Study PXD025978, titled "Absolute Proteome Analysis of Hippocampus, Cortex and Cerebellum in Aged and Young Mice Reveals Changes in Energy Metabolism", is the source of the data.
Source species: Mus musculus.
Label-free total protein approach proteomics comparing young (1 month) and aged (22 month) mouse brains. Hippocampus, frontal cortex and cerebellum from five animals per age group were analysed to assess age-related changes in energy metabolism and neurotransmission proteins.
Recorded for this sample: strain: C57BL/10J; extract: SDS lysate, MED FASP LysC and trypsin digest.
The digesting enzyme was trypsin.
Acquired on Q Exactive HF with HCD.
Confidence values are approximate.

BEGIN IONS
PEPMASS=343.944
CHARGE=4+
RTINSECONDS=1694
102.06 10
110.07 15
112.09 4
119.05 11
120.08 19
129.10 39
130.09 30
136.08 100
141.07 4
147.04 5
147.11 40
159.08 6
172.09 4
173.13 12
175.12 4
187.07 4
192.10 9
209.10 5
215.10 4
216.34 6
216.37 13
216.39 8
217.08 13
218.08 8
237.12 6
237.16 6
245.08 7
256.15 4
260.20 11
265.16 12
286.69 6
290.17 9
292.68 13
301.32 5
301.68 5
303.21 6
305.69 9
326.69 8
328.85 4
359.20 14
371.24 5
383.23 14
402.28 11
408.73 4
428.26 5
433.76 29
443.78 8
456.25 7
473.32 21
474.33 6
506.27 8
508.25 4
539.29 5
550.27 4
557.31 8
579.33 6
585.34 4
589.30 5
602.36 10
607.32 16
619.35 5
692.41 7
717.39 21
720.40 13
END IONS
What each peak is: 102.06 (immonium E), 112.09 (immonium R-NH3), 129.10 (y1-H2O), 130.09 (y1-NH3), 147.11 (y1), 159.08 (a2), 172.09 (b3^2), 187.07 (b2), 237.16 (y4^2), 292.68 (y5-H2O^2), 301.68 (y5^2), 303.21 (y2), 359.20 (y6^2), 371.24 (int RLT), 402.28 (y3), 408.73 (y7^2), 428.26 (a4), 456.25 (b4), 473.32 (y4), 539.29 (b5-H2O), 557.31 (b5), 585.34 (y5-NH3), 602.36 (y5), 717.39 (y6)
Matches:
- GERLTVDEAVRK, 99%
Modified residues: none
Chemical formula: C57H101N19O20
Share of listed intensity explained: 39%
Backbone bonds with an ion: 10 of 11
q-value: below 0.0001
Residues the ladder does not order: G1-E2